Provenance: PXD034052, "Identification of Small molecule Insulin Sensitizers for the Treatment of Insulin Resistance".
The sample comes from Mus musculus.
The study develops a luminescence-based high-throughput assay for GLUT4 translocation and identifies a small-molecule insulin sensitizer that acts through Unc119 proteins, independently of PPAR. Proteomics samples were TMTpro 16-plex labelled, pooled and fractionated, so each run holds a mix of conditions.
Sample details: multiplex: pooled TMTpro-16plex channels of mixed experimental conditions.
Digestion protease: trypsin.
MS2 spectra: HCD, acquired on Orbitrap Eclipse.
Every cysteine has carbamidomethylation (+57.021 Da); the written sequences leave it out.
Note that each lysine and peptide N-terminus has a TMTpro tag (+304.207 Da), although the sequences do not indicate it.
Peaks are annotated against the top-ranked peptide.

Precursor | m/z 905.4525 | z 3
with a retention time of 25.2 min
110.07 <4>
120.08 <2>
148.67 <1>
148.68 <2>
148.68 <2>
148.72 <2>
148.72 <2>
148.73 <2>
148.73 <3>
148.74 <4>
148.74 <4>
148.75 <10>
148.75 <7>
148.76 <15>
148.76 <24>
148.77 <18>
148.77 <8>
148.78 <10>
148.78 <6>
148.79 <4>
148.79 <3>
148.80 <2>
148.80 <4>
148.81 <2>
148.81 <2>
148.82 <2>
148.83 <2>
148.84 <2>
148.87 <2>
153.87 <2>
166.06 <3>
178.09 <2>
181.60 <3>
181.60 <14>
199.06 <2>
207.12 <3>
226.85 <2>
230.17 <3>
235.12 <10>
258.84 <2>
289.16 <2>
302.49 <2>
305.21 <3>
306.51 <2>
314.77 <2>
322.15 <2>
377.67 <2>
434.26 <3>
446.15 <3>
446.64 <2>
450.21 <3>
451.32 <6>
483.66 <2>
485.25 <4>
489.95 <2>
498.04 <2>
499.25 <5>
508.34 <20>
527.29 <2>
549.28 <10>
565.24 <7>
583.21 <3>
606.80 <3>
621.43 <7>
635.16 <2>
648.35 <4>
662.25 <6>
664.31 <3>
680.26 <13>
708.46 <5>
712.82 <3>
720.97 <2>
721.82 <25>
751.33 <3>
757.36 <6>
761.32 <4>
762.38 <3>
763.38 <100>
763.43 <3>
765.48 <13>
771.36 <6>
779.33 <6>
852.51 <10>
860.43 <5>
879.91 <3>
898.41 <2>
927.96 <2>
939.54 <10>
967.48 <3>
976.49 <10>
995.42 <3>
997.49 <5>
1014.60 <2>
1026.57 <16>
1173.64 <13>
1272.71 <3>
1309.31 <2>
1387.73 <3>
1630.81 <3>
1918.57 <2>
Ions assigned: b4 at 763.38; b11²⁺ at 721.82; y2 at 508.34; y8 at 1026.57; y9 at 1173.64; y5 at 765.48; y7 at 939.54; y17²⁺ at 976.49; int(PH) at 235.12; b2 at 549.28; y6 at 852.51; y3 at 621.43; int(PHSGAD) at 565.24; y1 at 451.32; b12²⁺ at 771.36; b6 at 997.49; y4 at 708.46; b6²⁺ at 499.25; b5 at 860.43; immonium H at 110.07; b3 at 648.35; b1 at 434.26; int(PHSGA) at 450.21; tag ion at 305.21; int(PH-CO) at 207.12; b10²⁺ at 664.31; y14 at 1630.81; y11 at 1387.73; y10 at 1272.71; y17-H2O²⁺ at 967.48; b11-H2O²⁺ at 712.82; b9²⁺ at 606.80; int(PHS) at 322.15; y16²⁺ at 927.96; immonium F at 120.08
Possible identities:
- EDVDPHSGADDVFSSSGSLGK (confidence 0.99)
Theoretical neutral mass: 2713.3328 Da; Neutral mass: 2713.336 Da